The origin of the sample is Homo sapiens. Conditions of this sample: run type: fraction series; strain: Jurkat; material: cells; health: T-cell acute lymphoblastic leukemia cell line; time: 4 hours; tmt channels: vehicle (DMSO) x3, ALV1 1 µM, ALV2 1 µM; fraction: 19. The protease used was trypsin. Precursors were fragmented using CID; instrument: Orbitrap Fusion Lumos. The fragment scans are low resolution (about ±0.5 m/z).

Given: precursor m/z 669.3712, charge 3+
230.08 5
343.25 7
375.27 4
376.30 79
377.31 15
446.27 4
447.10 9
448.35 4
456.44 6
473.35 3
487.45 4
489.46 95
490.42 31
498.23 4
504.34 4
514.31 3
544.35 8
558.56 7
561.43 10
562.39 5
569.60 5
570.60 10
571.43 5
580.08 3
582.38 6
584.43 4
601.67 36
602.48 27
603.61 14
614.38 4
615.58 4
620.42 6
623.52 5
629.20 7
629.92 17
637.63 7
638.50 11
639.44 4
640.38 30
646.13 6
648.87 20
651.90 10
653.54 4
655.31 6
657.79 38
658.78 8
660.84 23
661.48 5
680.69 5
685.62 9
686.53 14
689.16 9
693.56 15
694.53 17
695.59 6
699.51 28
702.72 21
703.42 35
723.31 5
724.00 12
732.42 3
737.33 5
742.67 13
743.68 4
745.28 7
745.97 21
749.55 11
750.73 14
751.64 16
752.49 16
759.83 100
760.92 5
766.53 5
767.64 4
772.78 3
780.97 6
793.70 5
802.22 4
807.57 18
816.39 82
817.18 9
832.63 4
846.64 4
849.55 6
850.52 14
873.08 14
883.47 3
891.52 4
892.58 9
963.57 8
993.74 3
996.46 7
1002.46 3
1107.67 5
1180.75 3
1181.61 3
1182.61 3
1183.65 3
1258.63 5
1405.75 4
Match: FDLQVEHPYQFLLK[TMT6plex]
Match confidence: firm, 99%
Chemical formula: C94[13C]4H145N20[15N]O24 | Monoisotopic mass: 2005.0876 Da | Precursor error: +2.1 ppm | Explained intensity: 39% | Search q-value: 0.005 | Protein: Cyclin-K (CCNK, O75909) | Residues: 153-166 | Order not fixed by the main ion series: F1-Q4, P8-Q10, L13-K14
Identified fragments: 376.30 is b3 or y1, 489.46 is y2, 490.42 is y2 isotope, 504.34 is b4, 569.60 is y7++, 602.48 is y3, 603.61 is y3 isotope, 693.56 is y9-H2O++, 702.72 is y9++, 732.42 is b6, 749.55 is y4, 759.83 is b12++, 816.39 is y11++ or b13++